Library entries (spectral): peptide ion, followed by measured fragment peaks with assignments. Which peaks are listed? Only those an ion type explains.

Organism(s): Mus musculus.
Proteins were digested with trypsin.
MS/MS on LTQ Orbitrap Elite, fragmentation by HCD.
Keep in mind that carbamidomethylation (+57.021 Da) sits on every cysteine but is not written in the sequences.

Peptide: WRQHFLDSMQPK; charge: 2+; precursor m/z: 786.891
120.081 33 immonium F
129.102 84 y1-H2O
130.086 21 y1-NH3
147.112 48 y1
226.155 20 y2-H2O
244.165 100 y2
355.199 18 y3-NH3
492.250 10 b7++
535.762 29 b8++
590.291 11 y5
608.304 14 b4
777.882 22 parent-H2O++
778.381 30 parent-NH3++
983.479 31 b7
1201.566 20 b9
1301.619 25 a10
1329.615 47 b10
Confidence: firm, 99%

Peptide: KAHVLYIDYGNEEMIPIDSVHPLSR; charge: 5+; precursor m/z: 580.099
136.075 16 immonium Y
173.128 8 int. LS-CO
175.118 5 y1
183.149 26 int. IP-CO
201.123 6 int. LS
211.144 10 int. IP
236.647 5 y4++
305.177 4 y5++
326.171 14 int. PID
374.208 24 y10+++
413.203 6 int. PIDS
436.267 5 b4
455.740 15 y8++
470.766 5 b8++
472.288 40 y4
512.280 11 y9++
549.350 6 b5
552.299 6 b9++
560.809 100 y10++
609.343 25 y5
617.351 9 y11++
637.830 11 b11++
649.330 10 int. PIDSVH
702.351 20 b12++
708.410 5 y6
758.362 6 b13-NH3++
766.873 28 b13++
795.446 13 y7
825.497 7 b7
832.395 9 b14++
910.475 33 y8
940.523 10 b8
1023.557 6 y9
1120.609 8 y10
Confidence: firm, 99%

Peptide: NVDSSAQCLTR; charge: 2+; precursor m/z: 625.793
175.119 32 y1
186.124 100 a2
197.091 5 b2-NH3
214.119 22 b2
276.165 6 y2
329.147 5 b3
549.279 11 y4
677.341 11 y5
748.383 17 y6
835.404 20 y7
922.438 36 y8
1037.465 86 y9
Confidence: firm, 99%

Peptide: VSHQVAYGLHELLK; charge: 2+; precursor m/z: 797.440
129.102 100 y1-H2O
136.075 17 immonium Y
143.118 28 int. VA-CO
147.113 46 y1
171.112 40 int. VA
200.139 34 int. QV-CO
225.098 24 int. SH
228.134 19 int. QV
260.198 27 y2
266.125 33 int. HQ
306.156 36 b3-H2O
324.167 43 b3
452.225 74 b4
502.325 12 y4
551.293 41 b5
611.303 64 b11++
622.331 17 b6
639.379 17 y5
667.846 36 b12++
704.391 38 y12++
747.907 26 y13++
785.393 15 b7
809.493 21 y7
955.499 15 b9
972.549 35 y8
1043.584 58 y9
1142.653 61 y10
1253.679 22 y11-NH3
1270.709 26 y11
Confidence: firm, 99%

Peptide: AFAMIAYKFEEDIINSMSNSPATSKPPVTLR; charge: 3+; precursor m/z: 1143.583
120.081 16 immonium F
173.128 16 int. VT-CO
175.119 14 y1
191.118 9 a2
201.123 15 int. VT
219.112 12 b2
290.150 35 b3
316.169 10 int. AMI
421.192 20 b4
485.275 10 int. PATSK
534.275 14 b5
583.850 18 y11++
605.319 14 b6
627.370 9 y12++
682.424 100 y6
708.826 10 b12++
727.891 11 y14++
768.367 10 b7
897.555 11 y8
998.607 11 y9
1137.575 21 parent-H2O+++
1166.685 40 y11
1267.134 18 y23++
1331.162 12 y24++
1412.702 21 y25++
1448.237 18 y26++
1454.781 15 y14
1529.733 14 b13
1585.828 12 y15
1614.817 10 a14
1642.843 10 b14
Confidence: firm, 99%

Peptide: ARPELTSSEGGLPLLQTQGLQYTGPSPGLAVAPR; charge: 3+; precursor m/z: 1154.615
175.119 17 y1
183.147 12 int. LP-CO
211.120 16 b2-NH3
211.144 27 int. LP
215.139 20 int. LT
227.103 12 int. PE
243.133 16 int. EL
272.172 45 y2
343.209 37 y3
442.282 14 y4
452.288 10 int. PLLQ
513.310 11 y5
648.341 12 b13++
780.472 44 y8
964.554 63 y10
968.522 16 b19++
971.480 14 b9
1021.579 95 y11
1085.518 25 b11
1105.598 16 y12-NH3
1122.625 91 y12
1170.612 49 b22++
1198.607 100 b12
1285.688 51 y13
1408.736 25 b14
1409.734 30 b28-H2O++
1413.729 34 y14
1583.868 20 y16
Confidence: firm, 99%